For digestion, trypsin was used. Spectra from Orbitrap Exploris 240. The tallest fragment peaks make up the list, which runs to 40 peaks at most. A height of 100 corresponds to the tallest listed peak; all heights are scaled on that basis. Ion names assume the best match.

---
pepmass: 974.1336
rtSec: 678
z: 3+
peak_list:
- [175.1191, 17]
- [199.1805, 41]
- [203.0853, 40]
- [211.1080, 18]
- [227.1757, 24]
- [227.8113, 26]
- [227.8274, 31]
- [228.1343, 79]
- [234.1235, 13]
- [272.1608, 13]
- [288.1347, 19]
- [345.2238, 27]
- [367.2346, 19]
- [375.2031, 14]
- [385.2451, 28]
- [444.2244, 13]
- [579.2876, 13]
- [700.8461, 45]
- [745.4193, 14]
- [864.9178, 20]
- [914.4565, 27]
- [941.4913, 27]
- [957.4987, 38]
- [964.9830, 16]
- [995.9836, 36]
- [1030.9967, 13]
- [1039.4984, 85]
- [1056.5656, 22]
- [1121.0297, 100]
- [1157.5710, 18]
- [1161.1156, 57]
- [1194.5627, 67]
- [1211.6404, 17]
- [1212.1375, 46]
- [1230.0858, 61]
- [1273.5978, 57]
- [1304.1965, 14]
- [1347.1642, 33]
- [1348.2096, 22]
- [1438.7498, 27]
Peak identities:
y1 +R	175.1191
y3 +AV	345.2238
y8	941.4913
y10 +TD	1157.5710
y10^2	579.2876
y12^2 +KD	700.8461
y15^2 +NVD	864.9178
y16^2 +V	914.4565
y17^2 +Y	995.9836
y18^2 +S	1039.4984
y19^2 +Y	1121.0297
y20^2 +F	1194.5627
y21^2 +A	1230.0858
y22^2 +S	1273.5978
b2 +LN	228.1343
b3 +F	375.2031
b2-NH3	211.1080
b4-H2O	444.2244
Candidate: LNFSAFYSYVNVDKDTDSTHRDAVR
Conf.: secure
Modifications: none; Error: +0.1 ppm; Matched intensity: 56%; Backbone bonds with an ion: 14 of 24; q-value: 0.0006; Protein's organism: Campylobacter jejuni; Measured neutral mass: 2919.379 Da; Order not shown by the fragments: L1-N2, N11-D13, K14-D15, T16-D17, S18-D22, A23-V24